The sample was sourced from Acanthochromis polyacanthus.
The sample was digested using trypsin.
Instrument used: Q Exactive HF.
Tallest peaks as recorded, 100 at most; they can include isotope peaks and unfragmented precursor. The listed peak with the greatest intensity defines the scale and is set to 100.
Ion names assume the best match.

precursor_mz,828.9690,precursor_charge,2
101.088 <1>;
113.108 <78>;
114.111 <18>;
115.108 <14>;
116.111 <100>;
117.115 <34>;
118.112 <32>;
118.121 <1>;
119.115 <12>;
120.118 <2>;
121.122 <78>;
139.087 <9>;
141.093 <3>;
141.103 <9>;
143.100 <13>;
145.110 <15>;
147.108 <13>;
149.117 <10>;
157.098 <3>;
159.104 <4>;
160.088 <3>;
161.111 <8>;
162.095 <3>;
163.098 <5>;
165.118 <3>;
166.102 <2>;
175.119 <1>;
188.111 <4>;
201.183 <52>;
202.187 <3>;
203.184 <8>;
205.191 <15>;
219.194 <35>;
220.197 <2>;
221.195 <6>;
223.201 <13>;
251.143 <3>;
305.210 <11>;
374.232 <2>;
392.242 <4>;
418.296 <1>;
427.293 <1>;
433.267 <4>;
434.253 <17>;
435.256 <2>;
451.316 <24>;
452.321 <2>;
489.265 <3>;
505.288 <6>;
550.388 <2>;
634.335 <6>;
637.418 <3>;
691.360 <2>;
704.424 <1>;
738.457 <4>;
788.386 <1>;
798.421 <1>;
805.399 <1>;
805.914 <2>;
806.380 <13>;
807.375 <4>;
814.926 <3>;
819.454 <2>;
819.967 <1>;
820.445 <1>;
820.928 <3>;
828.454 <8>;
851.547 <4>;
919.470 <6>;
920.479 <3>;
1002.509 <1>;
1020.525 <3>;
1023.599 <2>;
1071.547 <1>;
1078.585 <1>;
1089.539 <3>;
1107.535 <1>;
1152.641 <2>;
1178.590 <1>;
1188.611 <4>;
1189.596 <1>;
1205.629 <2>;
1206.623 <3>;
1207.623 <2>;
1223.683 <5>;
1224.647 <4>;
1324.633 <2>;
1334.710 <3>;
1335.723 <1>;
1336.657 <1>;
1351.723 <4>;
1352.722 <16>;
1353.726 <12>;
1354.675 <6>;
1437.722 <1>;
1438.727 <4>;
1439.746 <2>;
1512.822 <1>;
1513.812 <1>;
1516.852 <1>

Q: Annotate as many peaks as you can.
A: reporter ion at 116.111, reporter ion at 113.108, reporter ion at 121.122, reporter ion at 117.115, reporter ion at 118.112, y1 at 451.316, reporter ion at 114.111, b1 at 434.253, reporter ion at 115.108, b5 at 806.380, reporter ion at 119.115, whole tag at 305.210, b3 at 634.335, b6 at 919.470, b2 at 505.288, y9 at 1223.683, y5 at 851.547, b9-H2O at 1188.611, y4 at 738.457, b9 at 1206.623, b6 13C at 920.479, y3 at 637.418, b8-H2O at 1089.539, b7 at 1020.525, y2 at 550.388, y1 13C at 452.321, b9 13C at 1207.623, b1 13C at 435.256, reporter ion at 120.118, y7 at 1023.599, y8 at 1152.641, b4 at 691.360, prec-NH3^2+ at 820.445, reporter ion at 118.121, b5-H2O at 788.386, b7-H2O at 1002.509, prec-H2O^2+ at 819.967, b8 at 1107.535

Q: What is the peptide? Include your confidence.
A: [iTRAQ8plex]-EAEGDITSVK[iTRAQ8plex]
Confidence: almost certain, 99%
Next best: nothing close

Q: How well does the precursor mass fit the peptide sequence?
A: m/z (calc) = 828.9668; error = +2.6 ppm.